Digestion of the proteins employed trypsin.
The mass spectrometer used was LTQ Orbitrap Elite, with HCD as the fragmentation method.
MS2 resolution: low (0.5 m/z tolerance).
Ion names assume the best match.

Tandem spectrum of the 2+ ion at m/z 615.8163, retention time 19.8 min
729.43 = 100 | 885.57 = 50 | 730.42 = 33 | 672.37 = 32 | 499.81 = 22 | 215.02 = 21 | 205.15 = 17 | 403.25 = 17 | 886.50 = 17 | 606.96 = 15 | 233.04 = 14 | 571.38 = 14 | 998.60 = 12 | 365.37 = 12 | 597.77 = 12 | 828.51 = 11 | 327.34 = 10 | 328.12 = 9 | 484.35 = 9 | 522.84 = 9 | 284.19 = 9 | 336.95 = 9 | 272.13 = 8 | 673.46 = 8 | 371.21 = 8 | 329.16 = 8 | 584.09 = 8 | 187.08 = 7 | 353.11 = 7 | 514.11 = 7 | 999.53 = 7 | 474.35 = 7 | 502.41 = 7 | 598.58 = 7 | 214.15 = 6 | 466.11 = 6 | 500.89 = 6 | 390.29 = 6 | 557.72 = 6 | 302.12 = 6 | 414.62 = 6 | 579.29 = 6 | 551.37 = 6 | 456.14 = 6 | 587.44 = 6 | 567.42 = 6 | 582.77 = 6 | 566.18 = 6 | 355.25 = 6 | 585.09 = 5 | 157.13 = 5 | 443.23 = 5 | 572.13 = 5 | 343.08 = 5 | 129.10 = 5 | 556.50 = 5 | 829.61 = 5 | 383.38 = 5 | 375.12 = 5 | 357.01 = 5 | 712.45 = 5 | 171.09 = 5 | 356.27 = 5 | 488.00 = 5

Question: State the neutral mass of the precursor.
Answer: 1229.618 Da, the result of (m/z minus 1.00728) times 2.

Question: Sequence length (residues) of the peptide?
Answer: It has 12 residues.

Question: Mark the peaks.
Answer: [(390.29, "y3 +TNR"), (672.37, "y6 +PGQ"), (336.95, "y6(2+)"), (729.43, "y7 +G"), (365.37, "y7(2+)"), (828.51, "y8 +V"), (885.57, "y9 +G"), (998.60, "y10 +I"), (499.81, "y10(2+)"), (233.04, "b2 +MT"), (403.25, "b4 +IG"), (502.41, "b5 +V"), (157.13, "y1-18"), (272.13, "y2-17"), (712.45, "y7-17"), (215.02, "b2-18"), (484.35, "b5-18"), (205.15, "a2"), (474.35, "a5"), (606.96, "prec-18(2+)"), (673.46, "y6 13C"), (730.42, "y7 13C"), (829.61, "y8 13C"), (886.50, "y9 13C"), (999.53, "y10 13C")]

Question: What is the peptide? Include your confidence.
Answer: {"MTIGVGPGQTNR": "99%"}

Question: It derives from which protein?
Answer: Bifunctional purine biosynthesis protein PurH (purH, B8I490, Ruminiclostridium cellulolyticum), residues 427 to 438.

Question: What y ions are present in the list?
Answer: y3, y6, y7, y8, y9 and y10.